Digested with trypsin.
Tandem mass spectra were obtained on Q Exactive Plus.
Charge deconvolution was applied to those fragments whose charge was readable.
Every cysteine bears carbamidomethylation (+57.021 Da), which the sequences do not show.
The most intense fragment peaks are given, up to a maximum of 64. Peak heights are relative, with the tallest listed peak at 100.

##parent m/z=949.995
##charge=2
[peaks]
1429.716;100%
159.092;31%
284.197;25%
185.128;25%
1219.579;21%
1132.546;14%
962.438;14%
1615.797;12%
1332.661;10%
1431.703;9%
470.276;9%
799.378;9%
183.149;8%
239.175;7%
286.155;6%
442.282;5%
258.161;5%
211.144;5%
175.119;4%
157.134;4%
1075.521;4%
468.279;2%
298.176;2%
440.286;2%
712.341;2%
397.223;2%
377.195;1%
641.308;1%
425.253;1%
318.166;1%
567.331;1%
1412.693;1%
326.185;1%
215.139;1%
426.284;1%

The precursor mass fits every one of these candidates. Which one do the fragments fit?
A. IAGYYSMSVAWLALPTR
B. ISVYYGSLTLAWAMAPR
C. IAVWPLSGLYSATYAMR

Choose C, IAVWPLSGLYSATYAMR. Matched fragment ions of the b and y series: 2 for A, 1 for B and 16 for C.

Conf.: 99%
Explained peaks: 175.119 = y1, 377.195 = y3, 641.308 = y5, 712.341 = y6, 799.378 = y7, 962.438 = y8, 1075.521 = y9, 1132.546 = y10, 1219.579 = y11, 1332.661 = y12, 1429.716 = y13, 1615.797 = y14, 185.128 = b2, 284.197 = b3, 470.276 = b4, 567.331 = b5, 1412.693 = y13-17, 157.134 = a2, 442.282 = a4, 183.149 = int. PL-28, 211.144 = int. PL, 258.161 = int. VW-28, 286.155 = int. VW, 298.176 = int. PLS, 397.223 = int. WPL, 468.279 = int. PLSGL, 159.092 = Imm-W